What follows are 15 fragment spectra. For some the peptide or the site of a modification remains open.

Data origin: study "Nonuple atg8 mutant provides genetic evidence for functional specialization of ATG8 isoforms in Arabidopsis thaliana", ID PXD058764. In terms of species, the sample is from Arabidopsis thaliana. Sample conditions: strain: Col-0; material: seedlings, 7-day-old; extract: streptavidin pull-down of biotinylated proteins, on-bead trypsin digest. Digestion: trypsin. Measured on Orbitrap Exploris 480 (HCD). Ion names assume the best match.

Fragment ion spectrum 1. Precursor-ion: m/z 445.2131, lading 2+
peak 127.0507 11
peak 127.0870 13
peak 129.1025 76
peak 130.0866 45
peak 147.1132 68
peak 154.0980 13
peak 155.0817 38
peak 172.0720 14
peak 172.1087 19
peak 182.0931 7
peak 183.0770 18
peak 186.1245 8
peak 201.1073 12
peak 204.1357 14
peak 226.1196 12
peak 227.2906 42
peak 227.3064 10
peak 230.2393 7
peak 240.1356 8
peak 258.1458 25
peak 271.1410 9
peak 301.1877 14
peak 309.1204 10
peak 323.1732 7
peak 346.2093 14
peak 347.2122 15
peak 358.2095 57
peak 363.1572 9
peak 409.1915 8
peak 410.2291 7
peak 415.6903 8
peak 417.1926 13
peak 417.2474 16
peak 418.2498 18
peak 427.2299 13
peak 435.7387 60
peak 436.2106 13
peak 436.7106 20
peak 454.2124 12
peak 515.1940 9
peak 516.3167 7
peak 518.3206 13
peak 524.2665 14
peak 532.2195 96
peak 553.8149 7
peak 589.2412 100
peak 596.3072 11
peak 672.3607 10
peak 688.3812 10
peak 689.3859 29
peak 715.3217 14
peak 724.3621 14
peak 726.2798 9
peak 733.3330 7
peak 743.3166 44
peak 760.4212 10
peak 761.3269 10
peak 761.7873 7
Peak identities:
- 147.1132: y1
- 204.1357: y2
- 301.1877: y3
- 358.2095: y4
- 417.1926: b3
- 532.2195: b4
- 589.2412: b5
- 743.3166: b7
- 129.1025: y1-H2O
- 130.0866: y1-NH3
- 186.1245: y2-H2O
- 515.1940: b4-NH3
- 363.1572: b7-H2O²⁺
- 715.3217: a7
- 436.2106: precursor-H2O²⁺
- 127.0870: GP-CO internal
- 155.0817: GP internal
Putative IDs:
  REMDGPGK (very strong, 99%)
Precursor mass error: -0.8 ppm
Observed mass: 888.412 Da

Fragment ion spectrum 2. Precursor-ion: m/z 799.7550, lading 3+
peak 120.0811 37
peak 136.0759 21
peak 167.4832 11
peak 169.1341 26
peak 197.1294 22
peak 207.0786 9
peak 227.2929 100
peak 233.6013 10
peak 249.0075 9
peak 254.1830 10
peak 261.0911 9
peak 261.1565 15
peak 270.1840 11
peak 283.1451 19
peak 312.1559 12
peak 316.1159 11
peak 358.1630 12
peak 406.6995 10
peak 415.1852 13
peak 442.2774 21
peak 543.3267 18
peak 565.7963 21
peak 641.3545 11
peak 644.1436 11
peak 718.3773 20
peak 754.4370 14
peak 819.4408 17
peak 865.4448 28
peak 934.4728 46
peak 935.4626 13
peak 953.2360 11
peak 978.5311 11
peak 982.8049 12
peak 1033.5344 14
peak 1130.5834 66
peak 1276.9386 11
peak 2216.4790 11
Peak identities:
- 442.2774: y4
- 543.3267: y5
- 819.4408: y7
- 934.4728: y8
- 1033.5344: y9
- 1130.5834: y10
- 565.7963: y10²⁺
- 641.3545: b6
- 754.4370: b7
- 270.1840: GIV internal
- 312.1559: DVP internal
- 316.1159: AED internal
- 358.1630: LDE internal
- 415.1852: DELG internal
- 120.0811: imm F
Putative IDs:
  LLDELGIVAEDVPVDEFTPLGR (strong, 90%)
Precursor mass error: -1.8 ppm
Observed mass: 2396.243 Da

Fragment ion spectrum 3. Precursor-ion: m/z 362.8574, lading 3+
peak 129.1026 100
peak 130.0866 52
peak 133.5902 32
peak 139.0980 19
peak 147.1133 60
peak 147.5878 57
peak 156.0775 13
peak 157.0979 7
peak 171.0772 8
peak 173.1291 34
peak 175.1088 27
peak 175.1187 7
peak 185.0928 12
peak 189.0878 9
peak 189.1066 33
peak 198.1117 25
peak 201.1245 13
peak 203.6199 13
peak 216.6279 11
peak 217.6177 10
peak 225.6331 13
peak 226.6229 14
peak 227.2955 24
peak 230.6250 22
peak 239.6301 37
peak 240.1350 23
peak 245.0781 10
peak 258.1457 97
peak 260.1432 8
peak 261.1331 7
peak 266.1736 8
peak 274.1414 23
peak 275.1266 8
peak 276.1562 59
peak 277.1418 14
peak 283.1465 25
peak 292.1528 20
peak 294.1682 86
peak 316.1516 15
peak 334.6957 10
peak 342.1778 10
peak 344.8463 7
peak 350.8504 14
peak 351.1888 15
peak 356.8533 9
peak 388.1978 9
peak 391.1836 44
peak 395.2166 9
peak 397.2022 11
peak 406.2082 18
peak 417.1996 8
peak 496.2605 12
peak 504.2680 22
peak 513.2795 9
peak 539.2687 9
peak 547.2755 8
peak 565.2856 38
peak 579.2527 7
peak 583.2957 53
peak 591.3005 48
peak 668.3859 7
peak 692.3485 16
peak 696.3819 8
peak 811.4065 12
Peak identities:
- 147.1133: y1
- 276.1562: y2
- 391.1836: y3
- 504.2680: y4
- 591.3005: y5
- 692.3485: y6
- 397.2022: y7²⁺
- 294.1682: b2
- 147.5878: b2²⁺
- 395.2166: b3
- 198.1117: b3²⁺
- 496.2605: b4
- 583.2957: b5
- 292.1528: b5²⁺
- 696.3819: b6
- 811.4065: b7
- 406.2082: b7²⁺
- 129.1026: y1-H2O
- 130.0866: y1-NH3
- 258.1457: y2-H2O
- 388.1978: y7-H2O²⁺
- 277.1418: b2-NH3
- 189.1066: b3-H2O²⁺
- 239.6301: b4-H2O²⁺
- 565.2856: b5-H2O
- 283.1465: b5-H2O²⁺
- 266.1736: a2
- 668.3859: a6
- 356.8533: precursor-H2O³⁺
- 171.0772: TS-H2O internal
- 173.1291: SI-CO internal
- 189.0878: TS internal
- 201.1245: SI internal
- 245.0781: DE internal
- 316.1516: SID internal
- 417.1996: TSID internal
Putative IDs:
  RHTTSIDEK (very strong, 99%)
Precursor mass error: +3.5 ppm
Observed mass: 1085.550 Da

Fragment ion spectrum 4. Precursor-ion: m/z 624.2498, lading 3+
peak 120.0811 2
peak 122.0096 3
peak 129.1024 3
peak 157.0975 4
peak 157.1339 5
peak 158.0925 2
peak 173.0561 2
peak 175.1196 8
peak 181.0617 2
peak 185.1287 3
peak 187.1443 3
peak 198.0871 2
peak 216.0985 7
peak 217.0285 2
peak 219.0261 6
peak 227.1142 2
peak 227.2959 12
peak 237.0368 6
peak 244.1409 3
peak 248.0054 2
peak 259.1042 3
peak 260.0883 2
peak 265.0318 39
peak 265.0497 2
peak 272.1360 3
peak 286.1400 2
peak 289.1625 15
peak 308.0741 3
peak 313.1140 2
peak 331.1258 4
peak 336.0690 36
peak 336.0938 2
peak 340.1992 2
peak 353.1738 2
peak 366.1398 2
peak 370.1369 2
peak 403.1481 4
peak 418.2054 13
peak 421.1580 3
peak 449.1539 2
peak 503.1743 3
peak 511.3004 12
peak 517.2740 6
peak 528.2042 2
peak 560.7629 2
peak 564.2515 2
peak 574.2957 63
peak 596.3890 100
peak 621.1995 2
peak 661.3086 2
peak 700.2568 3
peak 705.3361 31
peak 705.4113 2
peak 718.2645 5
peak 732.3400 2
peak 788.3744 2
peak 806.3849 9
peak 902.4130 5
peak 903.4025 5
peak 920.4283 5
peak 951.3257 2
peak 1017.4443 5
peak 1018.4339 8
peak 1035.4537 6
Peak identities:
- 175.1196: y1
- 289.1625: y2
- 418.2054: y3
- 517.2740: y4
- 574.2957: y5
- 705.3361: y6
- 353.1738: y6²⁺
- 806.3849: y7
- 920.4283: y8
- 1035.4537: y9
- 265.0318: b2
- 336.0690: b3
- 449.1539: b4
- 621.1995: b6
- 951.3257: b9
- 158.0925: y1-NH3
- 272.1360: y2-NH3
- 788.3744: y7-H2O
- 902.4130: y8-H2O
- 903.4025: y8-NH3
- 1017.4443: y9-H2O
- 1018.4339: y9-NH3
- 122.0096: a1
- 237.0368: a2
- 308.0741: a3
- 421.1580: a4
- 129.1024: GV-CO internal
- 157.0975: GV internal
- 157.1339: AL-CO internal
- 173.0561: GD internal
- 185.1287: AL internal
- 198.0871: SQ-H2O internal
- 216.0985: SQ internal
- 260.0883: GDS internal
- 286.1400: LGD internal
- 313.1140: DSQ-H2O internal
- 331.1258: DSQ internal
Putative IDs:
  C[Methylthio]DALGDSQDNTMGVENR (very strong, 99%)
Precursor mass error: -0.8 ppm
Observed mass: 1869.728 Da

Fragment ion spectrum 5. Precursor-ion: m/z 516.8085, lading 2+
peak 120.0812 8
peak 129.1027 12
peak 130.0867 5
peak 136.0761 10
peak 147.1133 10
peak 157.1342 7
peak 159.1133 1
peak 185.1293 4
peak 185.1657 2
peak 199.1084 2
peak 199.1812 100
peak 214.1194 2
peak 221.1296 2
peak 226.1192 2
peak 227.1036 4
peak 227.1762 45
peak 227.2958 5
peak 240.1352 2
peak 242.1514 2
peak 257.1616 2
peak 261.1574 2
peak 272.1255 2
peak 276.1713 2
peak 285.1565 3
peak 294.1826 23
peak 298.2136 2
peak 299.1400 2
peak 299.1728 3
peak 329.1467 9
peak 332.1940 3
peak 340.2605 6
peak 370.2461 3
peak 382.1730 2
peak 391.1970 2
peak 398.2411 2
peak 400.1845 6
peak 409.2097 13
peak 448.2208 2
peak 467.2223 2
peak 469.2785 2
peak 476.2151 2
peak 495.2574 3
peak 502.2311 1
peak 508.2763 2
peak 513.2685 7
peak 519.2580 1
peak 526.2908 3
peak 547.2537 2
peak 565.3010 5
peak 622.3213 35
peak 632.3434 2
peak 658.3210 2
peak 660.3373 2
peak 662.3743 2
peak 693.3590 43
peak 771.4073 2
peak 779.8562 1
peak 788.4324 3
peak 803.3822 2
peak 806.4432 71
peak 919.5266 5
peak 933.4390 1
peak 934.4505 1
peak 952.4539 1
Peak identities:
- 147.1133: y1
- 294.1826: y2
- 409.2097: y3
- 508.2763: y4
- 565.3010: y5
- 622.3213: y6
- 693.3590: y7
- 806.4432: y8
- 919.5266: y9
- 227.1762: b2
- 340.2605: b3
- 129.1027: y1-H2O
- 130.0867: y1-NH3
- 276.1713: y2-H2O
- 391.1970: y3-H2O
- 788.4324: y8-H2O
- 199.1812: a2
- 157.1342: LA-CO internal
- 185.1293: LA internal
- 214.1194: GGV internal
- 242.1514: LAG internal
- 272.1255: GVD internal
- 285.1565: AGGV internal
- 298.2136: ILA internal
- 299.1728: LAGG internal
- 329.1467: GGVD internal
- 120.0812: imm F
Putative IDs:
  LILAGGVDFK (very strong, 99%)
Precursor mass error: +0.9 ppm
Observed mass: 1031.602 Da

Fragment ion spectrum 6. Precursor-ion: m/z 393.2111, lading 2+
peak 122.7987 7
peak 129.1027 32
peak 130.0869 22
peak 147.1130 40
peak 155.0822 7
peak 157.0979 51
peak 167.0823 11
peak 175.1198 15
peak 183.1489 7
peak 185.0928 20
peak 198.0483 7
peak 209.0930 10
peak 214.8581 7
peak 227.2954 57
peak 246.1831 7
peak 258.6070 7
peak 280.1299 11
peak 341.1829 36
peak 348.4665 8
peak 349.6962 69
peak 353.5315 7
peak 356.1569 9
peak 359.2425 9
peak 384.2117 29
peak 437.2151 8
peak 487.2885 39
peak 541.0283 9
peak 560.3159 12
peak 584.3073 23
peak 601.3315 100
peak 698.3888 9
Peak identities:
- 147.1130: y1
- 246.1831: y2
- 487.2885: y5
- 601.3315: y6
- 698.3888: y7
- 349.6962: y7²⁺
- 185.0928: b2
- 356.1569: b4
- 129.1027: y1-H2O
- 130.0869: y1-NH3
- 584.3073: y6-NH3
- 341.1829: y7-NH3²⁺
- 167.0823: b2-H2O
- 157.0979: a2
- 155.0822: GP internal
Putative IDs:
  SPNGPSVK (very strong, 99%)
Precursor mass error: -0.3 ppm
Observed mass: 784.408 Da

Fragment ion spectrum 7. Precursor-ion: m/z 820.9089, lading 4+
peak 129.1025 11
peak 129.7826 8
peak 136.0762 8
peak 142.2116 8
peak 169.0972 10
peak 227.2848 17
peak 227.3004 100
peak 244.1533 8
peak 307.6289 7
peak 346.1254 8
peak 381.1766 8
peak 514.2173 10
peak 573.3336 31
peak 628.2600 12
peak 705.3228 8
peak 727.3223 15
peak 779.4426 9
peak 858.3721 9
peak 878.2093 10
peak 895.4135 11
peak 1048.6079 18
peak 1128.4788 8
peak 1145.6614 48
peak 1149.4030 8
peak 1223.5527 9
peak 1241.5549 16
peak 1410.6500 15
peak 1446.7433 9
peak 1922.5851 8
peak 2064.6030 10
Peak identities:
- 779.4426: y6
- 1048.6079: y9
- 1145.6614: y10
- 573.3336: y10²⁺
- 1128.4788: b10
- 1241.5549: b11
- 705.3228: b13²⁺
- 129.1025: y1-H2O
- 1223.5527: b11-H2O
- 895.4135: b17-H2O²⁺
- 346.1254: SEE internal
- 514.2173: PATED internal
- 628.2600: PATEDN internal
- 136.0762: imm Y
Putative IDs:
  EDSEEKPPSELPAPATEDNVPGVLYDLLQK (weak, 60%)
Observed mass: 3279.606 Da

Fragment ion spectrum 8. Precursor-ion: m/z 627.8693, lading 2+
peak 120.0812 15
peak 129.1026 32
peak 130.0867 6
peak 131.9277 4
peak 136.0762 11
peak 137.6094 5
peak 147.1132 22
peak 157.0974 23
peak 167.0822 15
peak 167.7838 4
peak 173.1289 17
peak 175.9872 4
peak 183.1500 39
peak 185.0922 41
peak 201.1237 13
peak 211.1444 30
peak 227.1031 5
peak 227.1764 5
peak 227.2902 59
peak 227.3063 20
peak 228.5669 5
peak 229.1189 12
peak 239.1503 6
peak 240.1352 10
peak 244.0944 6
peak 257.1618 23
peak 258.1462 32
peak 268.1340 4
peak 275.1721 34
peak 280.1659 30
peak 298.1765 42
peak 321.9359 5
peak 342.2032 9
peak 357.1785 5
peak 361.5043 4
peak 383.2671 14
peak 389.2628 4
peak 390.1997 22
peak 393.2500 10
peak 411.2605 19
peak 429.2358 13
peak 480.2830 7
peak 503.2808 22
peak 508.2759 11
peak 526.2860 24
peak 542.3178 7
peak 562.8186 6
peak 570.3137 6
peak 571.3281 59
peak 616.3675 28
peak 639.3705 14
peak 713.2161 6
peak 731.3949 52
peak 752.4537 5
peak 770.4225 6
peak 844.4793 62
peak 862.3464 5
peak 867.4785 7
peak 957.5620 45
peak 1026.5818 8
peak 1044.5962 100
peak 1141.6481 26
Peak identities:
- 147.1132: y1
- 275.1721: y2
- 390.1997: y3
- 503.2808: y4
- 616.3675: y5
- 731.3949: y6
- 844.4793: y7
- 957.5620: y8
- 1044.5962: y9
- 1141.6481: y10
- 571.3281: y10²⁺
- 211.1444: b2
- 298.1765: b3
- 411.2605: b4
- 639.3705: b6
- 752.4537: b7
- 129.1026: y1-H2O
- 130.0867: y1-NH3
- 257.1618: y2-H2O
- 258.1462: y2-NH3
- 1026.5818: y9-H2O
- 562.8186: y10-NH3²⁺
- 280.1659: b3-H2O
- 393.2500: b4-H2O
- 183.1500: a2
- 383.2671: a4
- 157.0974: PS-CO internal
- 167.0822: PS-H2O internal
- 173.1289: SI-CO internal
- 185.0922: PS internal
- 201.1237: SI internal
- 227.1764: IL internal
- 229.1189: LD internal
- 244.0944: DQ internal
- 342.2032: ILD internal
- 357.1785: LDQ internal
- 429.2358: SILD internal
- 526.2860: PSILD internal
Putative IDs:
  LPSILDILDQK (very strong, 99%)
Precursor mass error: +0.8 ppm
Observed mass: 1253.724 Da

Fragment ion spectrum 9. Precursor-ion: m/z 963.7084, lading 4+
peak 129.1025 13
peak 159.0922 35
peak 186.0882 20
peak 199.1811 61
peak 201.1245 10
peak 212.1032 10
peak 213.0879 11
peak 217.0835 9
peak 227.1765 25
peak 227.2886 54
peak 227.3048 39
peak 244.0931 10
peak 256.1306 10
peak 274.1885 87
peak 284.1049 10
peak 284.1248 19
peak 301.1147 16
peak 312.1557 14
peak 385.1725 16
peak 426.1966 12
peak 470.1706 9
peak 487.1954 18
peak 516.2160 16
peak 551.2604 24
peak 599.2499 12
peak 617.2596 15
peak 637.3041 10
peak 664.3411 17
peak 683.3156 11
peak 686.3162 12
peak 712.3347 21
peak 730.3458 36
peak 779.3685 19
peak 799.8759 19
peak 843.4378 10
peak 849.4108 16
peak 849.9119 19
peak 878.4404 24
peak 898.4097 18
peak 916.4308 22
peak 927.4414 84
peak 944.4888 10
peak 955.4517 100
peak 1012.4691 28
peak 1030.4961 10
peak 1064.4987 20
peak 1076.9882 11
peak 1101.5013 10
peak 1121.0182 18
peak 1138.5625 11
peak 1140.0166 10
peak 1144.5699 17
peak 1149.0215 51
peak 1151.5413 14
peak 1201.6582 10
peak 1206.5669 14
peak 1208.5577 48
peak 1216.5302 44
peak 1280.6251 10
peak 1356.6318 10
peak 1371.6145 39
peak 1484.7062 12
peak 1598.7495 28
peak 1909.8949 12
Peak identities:
- 274.1885: y2
- 683.3156: y5
- 927.4414: y7
- 1064.4987: y8
- 1151.5413: y9
- 1208.5577: y10
- 1371.6145: y11
- 686.3162: y11²⁺
- 1484.7062: y12
- 1598.7495: y13
- 799.8759: y13²⁺
- 849.4108: y14²⁺
- 1909.8949: y16
- 955.4517: y16²⁺
- 637.3041: y16³⁺
- 1012.4691: y17²⁺
- 1076.9882: y18²⁺
- 1149.0215: y20²⁺
- 227.1765: b2
- 843.4378: b8
- 898.4097: y15-NH3²⁺
- 1140.0166: y20-H2O²⁺
- 199.1811: a2
- 186.0882: NA internal
- 212.1032: NP internal
- 213.0879: PD internal
- 217.0835: SE internal
- 244.0931: EN internal
- 284.1248: PGE internal
- 301.1147: NAD internal
- 312.1557: PDV internal
- 385.1725: PGET internal
- 426.1966: NPDV internal
- 487.1954: WNAD internal
- 516.2160: PGETM internal
- 617.2596: PGETMT internal
- 159.0922: imm W
- 849.9119: y14²⁺+i
Putative IDs:
  LIPGETMTLWNADIGSENPDVNLYGSHPFYMDVR (strong, 90%)
Precursor mass error: +1.9 ppm
Observed mass: 3850.804 Da

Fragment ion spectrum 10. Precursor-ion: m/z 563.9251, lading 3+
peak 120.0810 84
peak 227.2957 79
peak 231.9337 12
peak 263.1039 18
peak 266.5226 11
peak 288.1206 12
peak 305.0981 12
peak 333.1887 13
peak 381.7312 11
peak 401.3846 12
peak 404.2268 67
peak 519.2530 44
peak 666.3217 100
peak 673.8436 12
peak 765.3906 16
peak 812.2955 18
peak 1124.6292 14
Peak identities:
- 333.1887: y3
- 404.2268: y4
- 519.2530: y5
- 666.3217: y6
- 765.3906: y7
- 812.2955: b7
- 263.1039: FD internal
- 288.1206: SEA internal
- 120.0810: imm F
Putative IDs:
  FLSEAC[Methylthio]DLVFDAASR (strong, 90%)
Precursor mass error: -0.2 ppm
Protein's organism: Arabidopsis thaliana
Observed mass: 1688.753 Da

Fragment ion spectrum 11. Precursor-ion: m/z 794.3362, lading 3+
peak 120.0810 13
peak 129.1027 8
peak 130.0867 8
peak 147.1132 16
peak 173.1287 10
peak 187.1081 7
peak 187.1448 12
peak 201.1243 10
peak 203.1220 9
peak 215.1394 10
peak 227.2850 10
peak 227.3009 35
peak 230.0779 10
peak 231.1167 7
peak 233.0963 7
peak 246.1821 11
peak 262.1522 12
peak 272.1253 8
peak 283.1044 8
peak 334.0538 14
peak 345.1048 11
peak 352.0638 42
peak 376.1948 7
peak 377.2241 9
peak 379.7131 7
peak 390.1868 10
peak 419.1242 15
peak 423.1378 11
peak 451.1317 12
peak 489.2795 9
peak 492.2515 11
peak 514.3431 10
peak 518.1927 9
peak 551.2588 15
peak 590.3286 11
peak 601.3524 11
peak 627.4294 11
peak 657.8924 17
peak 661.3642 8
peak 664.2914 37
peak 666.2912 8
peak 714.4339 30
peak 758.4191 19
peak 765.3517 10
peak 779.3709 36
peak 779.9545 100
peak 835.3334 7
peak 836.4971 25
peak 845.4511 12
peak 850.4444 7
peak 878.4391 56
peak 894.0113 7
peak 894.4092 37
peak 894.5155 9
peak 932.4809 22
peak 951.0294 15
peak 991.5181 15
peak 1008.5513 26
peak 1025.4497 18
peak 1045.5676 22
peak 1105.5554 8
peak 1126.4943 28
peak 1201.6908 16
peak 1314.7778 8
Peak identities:
- 147.1132: y1
- 246.1821: y2
- 377.2241: y3
- 492.2515: y4
- 664.2914: y6
- 894.4092: y8
- 1025.4497: y9
- 1126.4943: y10
- 352.0638: b3
- 451.1317: b4
- 129.1027: y1-H2O
- 130.0867: y1-NH3
- 334.0538: b3-H2O
- 835.3334: b8-H2O
- 423.1378: a4
- 419.1242: MGDD internal
Putative IDs:
  C[Methylthio]SDVSTTIDSSLTMVMGDDMVK (strong, 90%)
Precursor mass error: -4.6 ppm
Observed mass: 2379.987 Da

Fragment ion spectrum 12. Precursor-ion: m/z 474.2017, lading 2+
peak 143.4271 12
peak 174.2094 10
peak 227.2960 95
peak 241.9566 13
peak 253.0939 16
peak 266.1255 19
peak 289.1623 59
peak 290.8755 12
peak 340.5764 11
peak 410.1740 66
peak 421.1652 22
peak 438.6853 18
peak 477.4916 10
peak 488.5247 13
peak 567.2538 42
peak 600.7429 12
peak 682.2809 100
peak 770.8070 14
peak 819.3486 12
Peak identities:
- 289.1623: y3
- 567.2538: y5
- 682.2809: y6
- 410.1740: y7²⁺
- 438.6853: y8²⁺
- 266.1255: b3
- 253.0939: HD internal
Putative IDs:
  AGHDYDGGR (very strong, 99%)
Precursor mass error: -0.5 ppm
Observed mass: 946.389 Da

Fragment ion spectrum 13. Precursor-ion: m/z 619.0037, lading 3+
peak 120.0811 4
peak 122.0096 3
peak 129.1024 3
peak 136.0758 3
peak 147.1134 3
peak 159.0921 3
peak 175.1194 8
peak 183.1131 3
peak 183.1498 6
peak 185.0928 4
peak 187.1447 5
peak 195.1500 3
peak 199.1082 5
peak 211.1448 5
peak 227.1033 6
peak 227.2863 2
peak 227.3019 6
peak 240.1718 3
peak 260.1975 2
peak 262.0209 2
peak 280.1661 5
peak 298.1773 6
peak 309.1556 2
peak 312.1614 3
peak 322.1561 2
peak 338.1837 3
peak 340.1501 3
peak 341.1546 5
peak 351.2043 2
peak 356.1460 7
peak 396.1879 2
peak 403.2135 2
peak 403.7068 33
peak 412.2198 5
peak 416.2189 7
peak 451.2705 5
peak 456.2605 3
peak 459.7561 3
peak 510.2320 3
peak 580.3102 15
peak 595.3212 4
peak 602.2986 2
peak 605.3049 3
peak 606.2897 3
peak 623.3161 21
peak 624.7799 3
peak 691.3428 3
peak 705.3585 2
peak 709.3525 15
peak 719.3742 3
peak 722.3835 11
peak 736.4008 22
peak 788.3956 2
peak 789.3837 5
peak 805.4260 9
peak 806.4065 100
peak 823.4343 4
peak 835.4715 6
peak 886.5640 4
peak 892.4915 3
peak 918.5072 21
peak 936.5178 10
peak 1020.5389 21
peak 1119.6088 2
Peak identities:
- 175.1194: y1
- 338.1837: y2
- 451.2705: y3
- 580.3102: y4
- 709.3525: y5
- 806.4065: y6
- 403.7068: y6²⁺
- 1020.5389: y8
- 1119.6088: y9
- 211.1448: b2
- 623.3161: b6
- 736.4008: b7
- 835.4715: b8
- 936.5178: b9
- 691.3428: y5-H2O
- 788.3956: y6-H2O
- 789.3837: y6-NH3
- 605.3049: b6-H2O
- 606.2897: b6-NH3
- 719.3742: b7-NH3
- 918.5072: b9-H2O
- 183.1498: a2
- 595.3212: a6
- 199.1082: PE-CO internal
- 227.1033: PE internal
- 309.1556: PPN internal
- 356.1460: PEE internal
- 396.1879: PPNS internal
- 510.2320: PPNSN internal
- 136.0758: imm Y
Putative IDs:
  IPPNSNLVTIPEEIYR (very strong, 99%)
Precursor mass error: +0.3 ppm
Observed mass: 1853.989 Da

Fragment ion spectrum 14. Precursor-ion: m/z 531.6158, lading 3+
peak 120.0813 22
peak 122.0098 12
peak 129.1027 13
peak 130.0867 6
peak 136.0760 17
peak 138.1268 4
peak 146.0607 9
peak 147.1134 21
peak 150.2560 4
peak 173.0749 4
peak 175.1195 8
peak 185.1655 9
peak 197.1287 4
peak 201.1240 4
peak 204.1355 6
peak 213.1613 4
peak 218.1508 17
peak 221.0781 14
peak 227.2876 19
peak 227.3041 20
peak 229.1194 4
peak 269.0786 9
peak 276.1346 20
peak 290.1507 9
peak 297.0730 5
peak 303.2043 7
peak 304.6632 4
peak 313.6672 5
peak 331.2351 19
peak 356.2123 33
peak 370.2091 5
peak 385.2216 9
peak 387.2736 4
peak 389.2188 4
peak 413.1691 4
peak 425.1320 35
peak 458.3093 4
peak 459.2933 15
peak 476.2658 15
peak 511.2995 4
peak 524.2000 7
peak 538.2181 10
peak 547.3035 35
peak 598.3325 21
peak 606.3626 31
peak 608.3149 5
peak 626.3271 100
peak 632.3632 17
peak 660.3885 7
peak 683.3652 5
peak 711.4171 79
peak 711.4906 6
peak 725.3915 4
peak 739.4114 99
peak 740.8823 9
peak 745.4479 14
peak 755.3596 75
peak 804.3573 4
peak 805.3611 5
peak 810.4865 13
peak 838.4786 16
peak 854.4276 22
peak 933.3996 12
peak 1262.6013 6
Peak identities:
- 147.1134: y1
- 218.1508: y2
- 331.2351: y3
- 459.2933: y4
- 606.3626: y5
- 755.3596: y6
- 854.4276: y7
- 229.1194: b2
- 385.2216: b3
- 626.3271: b6
- 313.6672: b6²⁺
- 739.4114: b7
- 370.2091: b7²⁺
- 838.4786: b8
- 1262.6013: b11
- 129.1027: y1-H2O
- 130.0867: y1-NH3
- 608.3149: b6-H2O
- 304.6632: b6-H2O²⁺
- 201.1240: a2
- 598.3325: a6
- 711.4171: a7
- 810.4865: a8
- 185.1655: IV-CO internal
- 213.1613: IV internal
- 269.0786: C[Methylthio]F-CO internal
- 276.1346: FQ internal
- 297.0730: C[Methylthio]F internal
- 389.2188: FQI internal
- 425.1320: C[Methylthio]FQ internal
- 524.2000: VC[Methylthio]FQ internal
- 538.2181: C[Methylthio]FQI internal
- 120.0813: imm F
Putative IDs:
  IDRPSGIVC[Methylthio]FQIAK (very strong, 99%)
Precursor mass error: +2.6 ppm
Observed mass: 1591.826 Da

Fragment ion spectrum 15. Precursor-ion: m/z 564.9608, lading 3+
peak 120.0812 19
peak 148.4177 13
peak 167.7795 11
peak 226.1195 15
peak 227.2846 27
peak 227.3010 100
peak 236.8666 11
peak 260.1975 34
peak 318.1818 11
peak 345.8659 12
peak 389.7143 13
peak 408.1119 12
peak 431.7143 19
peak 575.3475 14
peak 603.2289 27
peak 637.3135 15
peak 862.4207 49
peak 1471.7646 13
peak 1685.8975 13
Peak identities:
- 260.1975: y2
- 637.3135: y5
- 862.4207: y7
- 431.7143: y7²⁺
- 318.1818: GFL internal
- 603.2289: PQC[Methylthio]LD internal
- 120.0812: imm F
Putative IDs:
  VTLAGFLEPQC[Methylthio]LDLK (weak, 60%)
Observed mass: 1691.861 Da